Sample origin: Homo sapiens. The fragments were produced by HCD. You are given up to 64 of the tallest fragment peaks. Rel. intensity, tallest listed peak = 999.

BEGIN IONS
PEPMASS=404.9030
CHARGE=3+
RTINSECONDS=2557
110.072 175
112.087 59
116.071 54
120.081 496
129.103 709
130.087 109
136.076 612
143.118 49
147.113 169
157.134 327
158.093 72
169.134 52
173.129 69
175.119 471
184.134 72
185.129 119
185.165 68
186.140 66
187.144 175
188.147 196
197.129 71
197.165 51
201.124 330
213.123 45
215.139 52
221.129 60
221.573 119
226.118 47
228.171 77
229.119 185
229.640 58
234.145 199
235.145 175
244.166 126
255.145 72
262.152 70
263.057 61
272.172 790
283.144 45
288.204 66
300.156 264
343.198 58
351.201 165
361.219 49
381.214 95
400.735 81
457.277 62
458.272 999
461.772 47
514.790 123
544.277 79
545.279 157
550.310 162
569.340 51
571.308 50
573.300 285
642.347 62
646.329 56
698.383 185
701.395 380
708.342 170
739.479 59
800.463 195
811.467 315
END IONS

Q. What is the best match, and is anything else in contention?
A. LADIVKDPVSR
Match probability: 0.99

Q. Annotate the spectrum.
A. 112.087 -> immonium R-NH3; 157.134 -> a2+; 158.093 -> y1-NH3+; 175.119 -> y1+; 185.129 -> b2+; 221.129 -> y4-NH3++; 229.640 -> y4++; 262.152 -> y2+; 300.156 -> b3+; 343.198 -> internal VKD; 351.201 -> y6++; 361.219 -> y3+; 400.735 -> y7++; 457.277 -> y8++; 458.272 -> y4+; 514.790 -> y9++; 550.310 -> y10++; 573.300 -> y5+; 701.395 -> y6+; 800.463 -> y7+

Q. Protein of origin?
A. Casein kinase II subunit alpha (CSNK2A1, P68400), residues 97 to 107; number of other genes with the same peptide: 1.